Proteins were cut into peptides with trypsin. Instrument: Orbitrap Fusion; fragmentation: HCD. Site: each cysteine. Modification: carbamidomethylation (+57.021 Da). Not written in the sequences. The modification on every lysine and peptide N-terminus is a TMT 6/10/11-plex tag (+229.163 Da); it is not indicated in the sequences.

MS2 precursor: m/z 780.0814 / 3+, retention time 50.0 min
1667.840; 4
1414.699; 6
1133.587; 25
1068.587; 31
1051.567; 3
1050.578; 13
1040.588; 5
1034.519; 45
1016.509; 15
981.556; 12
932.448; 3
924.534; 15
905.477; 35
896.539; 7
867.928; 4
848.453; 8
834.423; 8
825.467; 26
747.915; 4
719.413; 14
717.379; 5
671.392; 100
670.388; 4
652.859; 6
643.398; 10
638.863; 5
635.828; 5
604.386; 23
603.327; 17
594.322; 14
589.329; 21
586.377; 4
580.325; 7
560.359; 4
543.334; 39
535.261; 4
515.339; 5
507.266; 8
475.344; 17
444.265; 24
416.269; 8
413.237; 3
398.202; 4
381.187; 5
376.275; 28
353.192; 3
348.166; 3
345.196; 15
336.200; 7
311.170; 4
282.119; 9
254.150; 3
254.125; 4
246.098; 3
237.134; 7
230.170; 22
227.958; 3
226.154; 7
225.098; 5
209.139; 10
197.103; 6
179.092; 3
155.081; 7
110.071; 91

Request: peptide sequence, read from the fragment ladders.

Charge 3+ and m/z 780.0814 put the neutral mass of the precursor at 2337.222 Da.

With water plus a proton (19.018) as the starting point, the y ladder from the C-terminus reads:
y1 376.275: +357.257 = K(+229.16)
y2 475.344: +99.069 = V
y3 604.386: +129.042 = E
y4 719.413: +115.027 = D
y5 848.453: +129.040 = E
y6 905.477: +57.024 = G
y7 1034.519: +129.042 = E
y8 1133.587: +99.068 = V
y 1414.699: +281.112 = a stretch of undetermined residues
y 1667.840: +253.141 = maybe P + R; order not shown
MH+ exceeds the last y ion by 670.39, corresponding to a stretch of undetermined residues

b ions read from the N-terminal end; the starting point is a proton (1.007):
b1 345.196: +344.189 = D with the terminal +229.16
b2 444.265: +99.069 = V
b3 543.334: +99.069 = V
b4 671.392: +128.058 = Q
b6 825.467: +154.075 = maybe G + P; order not shown
b7 924.534: +99.067 = V
b8 981.556: +57.022 = G
b9 1068.587: +87.031 = S

The complement of y 1133.587 lies 137.06 from b 1068.587: H

Together the steps give DVVQ[154.075 Da]VGSHVEGEDEVK, with each open stretch written as its mass.

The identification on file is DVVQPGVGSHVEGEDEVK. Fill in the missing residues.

Gap 154.075 -> PG (154.074)
Total: 2337.222 Da calculated, 2337.222 Da from the precursor.

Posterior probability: 99%
Peak labels:
376.28  y1
475.34  y2
604.39  y3
719.41  y4
848.45  y5
905.48  y6
1034.52  y7
1133.59  y8
635.83  y9++
1414.70  y11
1667.84  y14
834.42  y14++
345.20  b1
444.27  b2
543.33  b3
671.39  b4
825.47  b6
924.53  b7
981.56  b8
1068.59  b9
603.33  b10++
652.86  b11++
717.38  b12++
867.93  b15++
932.45  b16++
586.38  y3-H2O
1016.51  y7-H2O
1050.58  b9-H2O
1051.57  b9-NH3
594.32  b10-H2O++
416.27  a2
515.34  a3
643.40  a4
896.54  a7
1040.59  a9
155.08  int(PG)
197.10  int(SH-CO)
209.14  int(HV-CO)
225.10  int(SH)
237.13  int(HV)
254.15  int(PGV)
282.12  int(GSH)
311.17  int(PGVG)
381.19  int(VGSH)
398.20  int(PGVGS)
535.26  int(PGVGSH)
110.07  immonium H
230.17  tag ion